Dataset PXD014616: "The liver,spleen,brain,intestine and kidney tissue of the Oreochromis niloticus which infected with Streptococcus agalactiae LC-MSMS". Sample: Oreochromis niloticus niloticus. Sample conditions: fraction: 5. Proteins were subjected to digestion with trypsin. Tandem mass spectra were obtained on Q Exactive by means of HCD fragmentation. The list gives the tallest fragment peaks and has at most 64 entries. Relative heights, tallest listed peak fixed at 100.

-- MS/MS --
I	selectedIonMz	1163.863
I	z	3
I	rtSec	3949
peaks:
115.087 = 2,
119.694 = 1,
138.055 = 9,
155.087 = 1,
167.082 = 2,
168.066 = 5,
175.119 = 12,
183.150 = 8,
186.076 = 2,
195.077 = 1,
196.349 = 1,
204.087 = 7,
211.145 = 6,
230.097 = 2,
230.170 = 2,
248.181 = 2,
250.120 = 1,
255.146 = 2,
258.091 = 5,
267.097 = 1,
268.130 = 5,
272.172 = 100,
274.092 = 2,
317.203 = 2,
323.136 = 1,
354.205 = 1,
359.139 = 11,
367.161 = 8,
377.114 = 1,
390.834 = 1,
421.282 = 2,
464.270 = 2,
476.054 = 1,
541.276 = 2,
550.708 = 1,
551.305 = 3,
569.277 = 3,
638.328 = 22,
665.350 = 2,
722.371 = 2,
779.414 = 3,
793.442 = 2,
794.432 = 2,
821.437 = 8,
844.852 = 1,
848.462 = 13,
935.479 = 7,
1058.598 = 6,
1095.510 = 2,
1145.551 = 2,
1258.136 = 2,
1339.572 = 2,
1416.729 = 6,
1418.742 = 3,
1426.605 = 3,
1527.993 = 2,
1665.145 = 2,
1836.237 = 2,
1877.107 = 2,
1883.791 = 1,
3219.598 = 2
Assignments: y1 (175.12); PI-CO internal (183.15); PI internal (211.15); PC[Carbamidomethyl]-CO internal (230.10); cleaved tag (230.17); y2-NH3 (255.15); PC[Carbamidomethyl] internal (258.09); y2 (272.17); b1 (317.20); PC[Carbamidomethyl]T internal (359.14); PPGD internal (367.16); ESC[Carbamidomethyl] internal (377.11); PIPL internal (421.28); b2 (464.27); y5 (541.28); b3 (551.31); PC[Carbamidomethyl]TPI internal (569.28); y6 (638.33); b4 (665.35); b5 (722.37); a6 (793.44); b6 (821.44); y8 (848.46); b7 (935.48); y10 (1058.60); b8 (1095.51); b10 (1339.57); y13 (1416.73); b11 (1426.61)
Possible sequences:
1) [TMT6plex]-SFSNGVNC[Carbamidomethyl]DESC[Carbamidomethyl]EQTEPC[Carbamidomethyl]TPIPLPPGDPR - secure, 99%
PTMs: a TMT 6/10/11-plex tag on the N-terminus, carbamidomethylation on C8, carbamidomethylation on C12 and carbamidomethylation on C18
Elemental formula: C142[13C]4H226N39[15N]O53S3
Monoisotopic mass: 3488.5486 Da
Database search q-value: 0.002
Protein: Myeloid-specific peroxidase (mpx, I3J6I9)
Precursor neutral mass: 3488.567 Da